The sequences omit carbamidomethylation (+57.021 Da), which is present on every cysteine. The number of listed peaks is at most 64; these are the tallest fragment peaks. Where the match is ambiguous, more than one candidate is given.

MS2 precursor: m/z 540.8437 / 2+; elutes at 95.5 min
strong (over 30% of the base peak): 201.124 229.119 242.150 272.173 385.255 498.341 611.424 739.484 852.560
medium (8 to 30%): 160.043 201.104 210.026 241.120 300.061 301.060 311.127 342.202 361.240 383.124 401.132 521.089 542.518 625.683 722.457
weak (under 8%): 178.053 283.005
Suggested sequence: DLLTHKILK (85%); or other (15%)
Molecular formula: C50H89N13O13 | Precursor error: +2.4 ppm | Protein: HEAT repeat-containing protein 4 (HEATR4, Q86WZ0) | Location: 883-891 | Species: Homo sapiens | Order taken from the database: D1-L2, T4-K9
What each peak is: b2 (229.119); y6 (739.484); a2 (201.124); y7 (852.560); b3 (342.202); y6-H2O++ (361.240); y6-NH3 (722.457)

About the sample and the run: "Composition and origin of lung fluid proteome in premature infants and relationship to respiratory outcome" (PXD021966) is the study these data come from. The sample was obtained from Homo sapiens. Experimental condition: material: tracheal aspirate; clinical group: intubated premature infant with lung injury. The proteins underwent trypsin digestion. The measurements used Q Exactive as the mass spectrometer and HCD for fragmentation.